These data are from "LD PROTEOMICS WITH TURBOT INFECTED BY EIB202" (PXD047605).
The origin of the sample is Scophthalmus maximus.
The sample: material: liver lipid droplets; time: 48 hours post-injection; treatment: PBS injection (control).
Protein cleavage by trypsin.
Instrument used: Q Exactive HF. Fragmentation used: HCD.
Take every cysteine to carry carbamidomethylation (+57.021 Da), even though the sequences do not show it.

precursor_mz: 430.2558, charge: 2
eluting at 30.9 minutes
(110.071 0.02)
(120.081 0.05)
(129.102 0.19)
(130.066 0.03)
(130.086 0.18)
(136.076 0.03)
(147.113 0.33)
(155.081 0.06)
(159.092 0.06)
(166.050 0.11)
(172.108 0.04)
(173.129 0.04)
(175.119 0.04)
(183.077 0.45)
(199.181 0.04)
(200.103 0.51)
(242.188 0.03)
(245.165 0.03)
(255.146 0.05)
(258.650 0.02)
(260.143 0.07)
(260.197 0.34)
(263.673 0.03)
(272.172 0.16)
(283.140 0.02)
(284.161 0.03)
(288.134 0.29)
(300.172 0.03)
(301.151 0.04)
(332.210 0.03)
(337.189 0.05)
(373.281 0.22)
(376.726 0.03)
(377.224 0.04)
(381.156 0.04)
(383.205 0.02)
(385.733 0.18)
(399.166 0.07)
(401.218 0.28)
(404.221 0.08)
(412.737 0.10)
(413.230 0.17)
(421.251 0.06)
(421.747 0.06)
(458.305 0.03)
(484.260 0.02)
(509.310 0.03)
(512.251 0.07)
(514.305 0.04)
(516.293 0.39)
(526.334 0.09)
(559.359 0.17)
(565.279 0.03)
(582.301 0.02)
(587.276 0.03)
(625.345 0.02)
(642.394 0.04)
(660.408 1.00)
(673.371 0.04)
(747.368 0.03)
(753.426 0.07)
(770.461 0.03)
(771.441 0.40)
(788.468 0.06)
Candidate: AQTWLLK [very high, 99%]
Monoisotopic mass: 858.4963 Da
Precursor mass error: +0.8 ppm
Measured neutral mass: 858.497 Da
Residues the ladder does not order: none
Annotation:
(110.071 0.02) "?"
(120.081 0.05) "?"
(129.102 0.19) "y1-H2O"
(130.066 0.03) "?"
(130.086 0.18) "y1-NH3"
(136.076 0.03) "?"
(147.113 0.33) "y1"
(155.081 0.06) "?"
(159.092 0.06) "Imm-W"
(166.050 0.11) "?"
(172.108 0.04) "a2"
(173.129 0.04) "?"
(175.119 0.04) "?"
(183.077 0.45) "b2-NH3"
(199.181 0.04) "?"
(200.103 0.51) "b2"
(242.188 0.03) "y2-H2O"
(245.165 0.03) "?"
(255.146 0.05) "?"
(258.650 0.02) "?"
(260.143 0.07) "?"
(260.197 0.34) "y2"
(263.673 0.03) "?"
(272.172 0.16) "?"
(283.140 0.02) "b3-H2O"
(284.161 0.03) "?"
(288.134 0.29) "TW internal"
(300.172 0.03) "WL internal"
(301.151 0.04) "b3"
(332.210 0.03) "?"
(337.189 0.05) "?"
(373.281 0.22) "y3"
(376.726 0.03) "?"
(377.224 0.04) "?"
(381.156 0.04) "?"
(383.205 0.02) "TWL-H2O internal"
(385.733 0.18) "y6-H2O++"
(399.166 0.07) "?"
(401.218 0.28) "TWL internal"
(404.221 0.08) "?"
(412.737 0.10) "?"
(413.230 0.17) "?"
(421.251 0.06) "p-H2O++"
(421.747 0.06) "p-NH3++"
(458.305 0.03) "?"
(484.260 0.02) "?"
(509.310 0.03) "?"
(512.251 0.07) "?"
(514.305 0.04) "TWLL internal"
(516.293 0.39) "?"
(526.334 0.09) "?"
(559.359 0.17) "y4"
(565.279 0.03) "?"
(582.301 0.02) "b5-H2O"
(587.276 0.03) "?"
(625.345 0.02) "?"
(642.394 0.04) "y5-H2O"
(660.408 1.00) "y5"
(673.371 0.04) "?"
(747.368 0.03) "?"
(753.426 0.07) "?"
(770.461 0.03) "y6-H2O"
(771.441 0.40) "y6-NH3"
(788.468 0.06) "y6"